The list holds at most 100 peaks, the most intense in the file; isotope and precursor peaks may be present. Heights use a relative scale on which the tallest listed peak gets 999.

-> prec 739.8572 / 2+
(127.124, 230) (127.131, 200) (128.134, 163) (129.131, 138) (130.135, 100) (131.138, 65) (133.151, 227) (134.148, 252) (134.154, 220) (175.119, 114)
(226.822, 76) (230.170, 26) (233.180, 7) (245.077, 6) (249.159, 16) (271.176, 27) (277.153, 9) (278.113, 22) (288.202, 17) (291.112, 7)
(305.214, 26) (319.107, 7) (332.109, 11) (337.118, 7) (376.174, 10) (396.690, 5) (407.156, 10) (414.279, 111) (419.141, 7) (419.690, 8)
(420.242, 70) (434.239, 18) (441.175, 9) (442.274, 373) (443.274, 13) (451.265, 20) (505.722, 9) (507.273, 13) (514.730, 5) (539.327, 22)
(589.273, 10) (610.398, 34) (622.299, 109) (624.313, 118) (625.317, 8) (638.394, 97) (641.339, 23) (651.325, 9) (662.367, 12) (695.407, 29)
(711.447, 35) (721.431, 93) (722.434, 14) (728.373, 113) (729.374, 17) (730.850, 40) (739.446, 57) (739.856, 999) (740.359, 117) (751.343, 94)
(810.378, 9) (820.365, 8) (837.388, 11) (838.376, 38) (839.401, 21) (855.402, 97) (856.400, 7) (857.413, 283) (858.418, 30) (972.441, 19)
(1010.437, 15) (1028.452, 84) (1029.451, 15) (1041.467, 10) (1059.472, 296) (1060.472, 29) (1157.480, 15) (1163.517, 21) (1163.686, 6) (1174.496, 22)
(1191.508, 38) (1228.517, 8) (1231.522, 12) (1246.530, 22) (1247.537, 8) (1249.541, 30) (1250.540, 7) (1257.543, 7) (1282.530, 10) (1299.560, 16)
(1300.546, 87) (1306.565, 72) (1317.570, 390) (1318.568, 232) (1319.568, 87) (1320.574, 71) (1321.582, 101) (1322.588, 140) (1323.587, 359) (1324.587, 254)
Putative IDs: {"(+304.21)-DSDESW(+3.99)YLR": "90%"}
Molecular formula: C58[13C]7H96N14[15N]2O23
Calculated monoisotopic mass: 1477.7010 Da
Backbone bonds with an ion: 8 of 8
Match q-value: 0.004
Residues whose order the peaks leave open: none
Interpreted peaks: 127.124 tag reporter, 127.131 tag reporter, 128.134 tag reporter, 129.131 tag reporter, 130.135 tag reporter, 131.138 tag reporter, 133.151 tag reporter, 134.148 tag reporter, 134.154 tag reporter, 175.119 y1, 271.176 y2-NH3, 288.202 y2, 305.214 whole tag, 332.109 internal SDE, 407.156 internal ESW(+3.99), 419.141 internal SDES, 420.242 b1, 434.239 y3-NH3, 441.175 internal SW(+3.99)Y, 451.265 y3, 507.273 b2, 622.299 b3, 624.313 y4-NH3, 625.317 y4-NH3 isotope, 641.339 y4, 728.373 y5, 729.374 y5 isotope, 730.850 p-H2O^2+, 739.856 p^2+, 740.359 p^2+ isotope, 751.343 b4, 810.378 a5, 820.365 b5-H2O, 838.376 b5, 839.401 y6-H2O, 857.413 y6, 858.418 y6 isotope, 972.441 y7, 1010.437 b6-H2O, 1028.452 b6, 1029.451 b6 isotope, 1041.467 y8-H2O, 1059.472 y8, 1060.472 y8 isotope, 1163.517 a7, 1191.508 b7

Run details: Protease for the digest: trypsin. The instrument was Orbitrap Fusion Lumos.